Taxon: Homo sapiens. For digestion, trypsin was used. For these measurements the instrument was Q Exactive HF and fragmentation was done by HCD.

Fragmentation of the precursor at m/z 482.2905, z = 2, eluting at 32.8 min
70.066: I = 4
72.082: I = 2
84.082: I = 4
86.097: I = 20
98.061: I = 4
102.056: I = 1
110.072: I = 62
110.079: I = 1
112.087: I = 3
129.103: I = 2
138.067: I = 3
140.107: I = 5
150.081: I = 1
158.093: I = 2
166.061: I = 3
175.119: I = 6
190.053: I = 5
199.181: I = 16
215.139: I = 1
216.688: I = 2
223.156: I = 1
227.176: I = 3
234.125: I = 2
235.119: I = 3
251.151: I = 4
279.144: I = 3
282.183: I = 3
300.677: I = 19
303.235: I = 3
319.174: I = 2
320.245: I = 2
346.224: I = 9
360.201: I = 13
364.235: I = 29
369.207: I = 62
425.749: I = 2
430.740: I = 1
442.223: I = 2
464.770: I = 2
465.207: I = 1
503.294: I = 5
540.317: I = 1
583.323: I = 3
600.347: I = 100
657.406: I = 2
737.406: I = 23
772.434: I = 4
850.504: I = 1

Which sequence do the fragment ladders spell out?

In neutral form, the 2+ precursor at m/z 482.2905 has a mass of 962.566 Da.

y ions in order from the C-terminus, measured from water plus a proton (19.018):
y1 175.119: +156.101 = R
y3 319.174: +144.055 = a gap that may be G + S (this step gives no order)
y? 503.294: +184.120 = a gap that may be A + L/I (this step gives no order)
y? 600.347: +97.053 = P
y? 737.406: +137.059 = H
Last y ion to whole peptide (MH+): 226.17 = a mass that would fit L/I + L/I

In the b series, reading runs from the N-terminus and begins at a proton (1.007):
b2 227.176: +226.169 = a mass that would fit L/I + L/I
b3 364.235: +137.059 = H

From these steps alone: (226.169 Da)HP(184.120 Da)(144.055 Da)R.

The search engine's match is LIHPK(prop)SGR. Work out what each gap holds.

226.169 Da is LI, whose residues add up to 226.168.
184.120 Da is K(prop), whose residues add up to 184.121.
144.055 Da is SG, whose residues add up to 144.053.
The peptide's calculated mass is 962.566 Da.

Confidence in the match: probable, 90%
Identified fragments:
immonium P: 70.066
immonium L/I: 86.097
immonium H: 110.072
immonium R-NH3: 112.087
y1-NH3: 158.093
y1: 175.119
a2: 199.181
IH-CO internal: 223.156
b2: 227.176
HP internal: 235.119
IH internal: 251.151
PK(prop) internal: 282.183
y5^2: 300.677
y3: 319.174
b3-H2O: 346.224
y6-H2O^2: 360.201
b3: 364.235
y6^2: 369.207
y7^2: 425.749
y4: 503.294
y5-NH3: 583.323
y5: 600.347
y6: 737.406
b7-NH3: 772.434